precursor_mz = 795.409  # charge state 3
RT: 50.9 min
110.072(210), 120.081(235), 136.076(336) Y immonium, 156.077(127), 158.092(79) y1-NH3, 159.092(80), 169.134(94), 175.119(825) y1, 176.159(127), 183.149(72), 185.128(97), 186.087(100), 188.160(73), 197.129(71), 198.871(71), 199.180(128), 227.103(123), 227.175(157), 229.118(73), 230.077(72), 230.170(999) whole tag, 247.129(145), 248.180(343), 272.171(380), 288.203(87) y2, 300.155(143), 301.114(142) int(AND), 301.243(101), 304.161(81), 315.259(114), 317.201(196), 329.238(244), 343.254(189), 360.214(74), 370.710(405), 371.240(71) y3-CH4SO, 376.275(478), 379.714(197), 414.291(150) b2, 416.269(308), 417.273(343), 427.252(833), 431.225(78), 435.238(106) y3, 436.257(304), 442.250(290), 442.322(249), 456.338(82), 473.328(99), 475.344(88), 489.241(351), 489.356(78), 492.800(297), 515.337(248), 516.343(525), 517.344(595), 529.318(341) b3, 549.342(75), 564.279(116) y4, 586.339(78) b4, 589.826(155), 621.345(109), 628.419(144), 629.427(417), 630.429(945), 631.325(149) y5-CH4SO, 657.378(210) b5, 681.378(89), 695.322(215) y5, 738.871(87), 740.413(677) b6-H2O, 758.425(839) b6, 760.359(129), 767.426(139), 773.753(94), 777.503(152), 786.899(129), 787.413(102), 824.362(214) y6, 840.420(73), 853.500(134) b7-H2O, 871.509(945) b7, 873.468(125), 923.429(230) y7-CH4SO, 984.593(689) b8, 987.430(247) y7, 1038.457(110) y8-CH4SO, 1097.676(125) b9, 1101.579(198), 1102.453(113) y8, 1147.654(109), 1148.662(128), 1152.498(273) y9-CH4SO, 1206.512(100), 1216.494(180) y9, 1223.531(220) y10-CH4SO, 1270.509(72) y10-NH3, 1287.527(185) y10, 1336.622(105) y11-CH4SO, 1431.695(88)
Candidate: (+229.16)-AIN(+0.98)GATILIANDYEMEM(+15.99)IR
Confidence: 0.98
Molecular formula: C100[13C]4H171N24[15N]O34S2; Explained intensity: 41%; Cleavages seen: 17 of 18; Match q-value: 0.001; Protein match: Carbohydrate kinase family protein (DQK91_09390, A0A6P1ZHZ5); Protein positions: 182-200; Organism: Oceanidesulfovibrio marinus; Residues whose order the peaks leave open: A1-I2

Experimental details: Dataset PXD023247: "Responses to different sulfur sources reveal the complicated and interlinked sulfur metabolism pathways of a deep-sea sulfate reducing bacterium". Biological source: Oceanidesulfovibrio marinus. Recorded for this sample: run type: fraction series; strain: CS1; material: cells. Proteins were proteolysed with trypsin. The peptide ions were fragmented by HCD; the mass spectrometer was Q Exactive Plus.